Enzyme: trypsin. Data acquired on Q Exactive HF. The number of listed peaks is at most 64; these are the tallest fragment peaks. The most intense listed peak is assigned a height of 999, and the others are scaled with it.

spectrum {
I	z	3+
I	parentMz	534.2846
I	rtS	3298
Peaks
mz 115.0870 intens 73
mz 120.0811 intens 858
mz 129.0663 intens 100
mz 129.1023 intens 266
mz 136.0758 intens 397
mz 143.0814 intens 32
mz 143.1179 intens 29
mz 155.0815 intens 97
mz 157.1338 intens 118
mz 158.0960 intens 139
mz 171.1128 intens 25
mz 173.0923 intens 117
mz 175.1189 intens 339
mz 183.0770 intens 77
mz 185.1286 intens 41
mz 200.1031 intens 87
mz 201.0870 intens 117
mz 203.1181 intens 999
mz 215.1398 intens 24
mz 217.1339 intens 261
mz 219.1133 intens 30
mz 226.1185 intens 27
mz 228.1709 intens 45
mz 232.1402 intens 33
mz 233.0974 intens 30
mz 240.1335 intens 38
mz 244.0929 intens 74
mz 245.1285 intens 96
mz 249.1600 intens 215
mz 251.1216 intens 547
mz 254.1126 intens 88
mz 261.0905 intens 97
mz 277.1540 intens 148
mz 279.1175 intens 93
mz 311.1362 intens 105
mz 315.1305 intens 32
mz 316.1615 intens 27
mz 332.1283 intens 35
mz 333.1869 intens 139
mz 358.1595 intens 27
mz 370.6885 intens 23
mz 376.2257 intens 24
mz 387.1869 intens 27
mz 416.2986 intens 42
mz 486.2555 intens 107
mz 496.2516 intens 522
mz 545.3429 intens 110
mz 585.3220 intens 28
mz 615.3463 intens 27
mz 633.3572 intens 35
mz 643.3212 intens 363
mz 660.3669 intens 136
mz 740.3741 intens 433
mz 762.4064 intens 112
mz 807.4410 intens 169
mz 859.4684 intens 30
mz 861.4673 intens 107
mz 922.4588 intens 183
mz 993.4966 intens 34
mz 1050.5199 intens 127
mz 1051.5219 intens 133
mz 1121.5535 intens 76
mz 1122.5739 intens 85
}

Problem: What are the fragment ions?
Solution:
175.1189 y1
232.1402 y2
333.1869 y3
496.2516 y4
643.3212 y5
740.3741 y6
370.6885 y6^2+
277.1540 b2
376.2257 b3
633.3572 b5
762.4064 b6
861.4673 b7
316.1615 y3-NH3
615.3463 b5-H2O
249.1600 a2
217.1339 internal PF-CO
228.1709 internal VK
245.1285 internal PF
311.1362 internal FY
358.1595 internal EEV
387.1869 internal KEE
486.2555 internal VKEE
120.0811 Imm-F
136.0758 Imm-Y

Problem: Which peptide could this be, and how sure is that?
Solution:
  LYVKEEVPFYTGR (prob. 0.99)
Apparently also in the isolation window: FMEAAGADFDELKR (3+, m/z 533.92): b2 279.1175, y3 416.2986, y4 545.3429, y5 660.3669, y6 807.4410, y7 922.4588, y8 993.4966, y9 1050.5199, y10 1121.5535